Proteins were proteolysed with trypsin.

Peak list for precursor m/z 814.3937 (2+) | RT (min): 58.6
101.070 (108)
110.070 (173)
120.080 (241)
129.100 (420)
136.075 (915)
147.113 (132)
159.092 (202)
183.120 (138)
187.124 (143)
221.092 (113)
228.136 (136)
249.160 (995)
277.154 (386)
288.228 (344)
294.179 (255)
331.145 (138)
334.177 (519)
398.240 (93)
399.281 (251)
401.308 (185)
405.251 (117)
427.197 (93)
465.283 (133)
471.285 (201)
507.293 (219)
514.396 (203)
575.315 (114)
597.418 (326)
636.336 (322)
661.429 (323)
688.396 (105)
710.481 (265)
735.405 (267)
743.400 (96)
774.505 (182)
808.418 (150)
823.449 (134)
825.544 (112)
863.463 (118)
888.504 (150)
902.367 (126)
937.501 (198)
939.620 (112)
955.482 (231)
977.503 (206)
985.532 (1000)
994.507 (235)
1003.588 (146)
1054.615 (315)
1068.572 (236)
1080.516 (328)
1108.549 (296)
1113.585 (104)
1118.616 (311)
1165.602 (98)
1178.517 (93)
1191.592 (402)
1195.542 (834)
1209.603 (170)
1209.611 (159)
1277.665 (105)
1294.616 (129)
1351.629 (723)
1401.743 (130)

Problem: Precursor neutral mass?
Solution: Multiplying (m/z − 1.00728) by 2 gives a neutral mass of 1626.773 Da.

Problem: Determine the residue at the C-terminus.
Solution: K (lysine).

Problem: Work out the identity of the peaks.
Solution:
a2	249.16
Imm-Y	136.08
y10	1195.54
y12	1351.63
b3	334.18
b2	277.15
y9	1080.52
y5	636.34
y6	735.41
y2	294.18
Imm-F	120.08
y4	507.29
y8	977.50
int QV	228.14
y1	147.11
y11	1294.62
y7	863.46
int YG	221.09
Imm-Q	101.07
y10-NH3	1178.52

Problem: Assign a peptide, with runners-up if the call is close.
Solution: LYGVDCNQVENVFK
P(correct): 99%

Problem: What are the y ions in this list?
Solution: y1, y2, y4, y5, y6, y7, y8, y9, y10, y11 and y12.

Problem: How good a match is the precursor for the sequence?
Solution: Error +1.0 ppm vs. calculated m/z 814.3929.

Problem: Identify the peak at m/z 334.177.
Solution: The peak at m/z 334.177 is assigned to b3, which represents the first 3 residues (LYG), charge 1+.